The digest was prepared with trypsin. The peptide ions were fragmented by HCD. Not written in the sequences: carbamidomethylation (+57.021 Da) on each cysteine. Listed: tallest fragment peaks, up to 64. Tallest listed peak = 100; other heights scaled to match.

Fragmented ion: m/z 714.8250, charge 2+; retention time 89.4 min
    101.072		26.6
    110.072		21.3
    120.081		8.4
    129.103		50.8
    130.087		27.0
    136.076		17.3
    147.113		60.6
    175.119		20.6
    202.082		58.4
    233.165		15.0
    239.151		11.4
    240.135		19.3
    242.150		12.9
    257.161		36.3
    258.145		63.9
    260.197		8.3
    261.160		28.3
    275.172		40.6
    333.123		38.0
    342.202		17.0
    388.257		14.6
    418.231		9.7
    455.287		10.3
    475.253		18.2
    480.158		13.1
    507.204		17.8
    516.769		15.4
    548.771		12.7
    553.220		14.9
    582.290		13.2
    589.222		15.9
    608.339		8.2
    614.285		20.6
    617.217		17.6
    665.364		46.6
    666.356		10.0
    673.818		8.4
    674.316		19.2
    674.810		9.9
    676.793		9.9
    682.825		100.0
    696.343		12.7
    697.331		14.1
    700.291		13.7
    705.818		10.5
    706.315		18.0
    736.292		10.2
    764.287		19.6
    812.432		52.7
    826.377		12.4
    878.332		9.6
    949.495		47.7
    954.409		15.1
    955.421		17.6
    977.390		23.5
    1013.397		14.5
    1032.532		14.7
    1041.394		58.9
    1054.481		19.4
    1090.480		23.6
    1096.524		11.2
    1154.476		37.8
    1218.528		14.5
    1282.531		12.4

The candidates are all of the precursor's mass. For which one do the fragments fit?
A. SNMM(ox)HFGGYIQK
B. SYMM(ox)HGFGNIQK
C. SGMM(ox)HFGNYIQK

Choose A, SNMM(ox)HFGGYIQK. For the b and y ions, the match counts are 20 for A, 6 for B and 9 for C.

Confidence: 0.99
Assigned peaks: 682.83: precursor-CH4SO++, 258.15: y2-NH3+, 147.11: y1+, 1041.39: b9+, 202.08: b2+, 812.43: y7+, 129.10: y1-H2O+, 949.50: y8+, 665.36: y6+, 275.17: y2+, 333.12: b3+, 1154.48: b10+, 257.16: y2-H2O+, 130.09: y1-NH3+, 101.07: Q immonium, 1090.48: b10-CH4SO+, 977.39: b9-CH4SO+, 110.07: H immonium, 614.29: y10++, 764.29: b6+, 475.25: y8++, 706.32: precursor-NH3++, 617.22: b5+, 136.08: Y immonium, 589.22: a5+, 516.77: y9-CH4SO++, 553.22: b5-CH4SO+, 1032.53: y9-CH4SO+, 388.26: y3+, 1013.40: a9+, 700.29: b6-CH4SO+, 582.29: y10-CH4SO++, 480.16: b4+, 242.15: internal IQ, 548.77: y9++, 1282.53: b11+, 1096.52: y9+, 705.82: precursor-H2O++, 736.29: a6+, 878.33: b8+, 120.08: F immonium, 608.34: y5+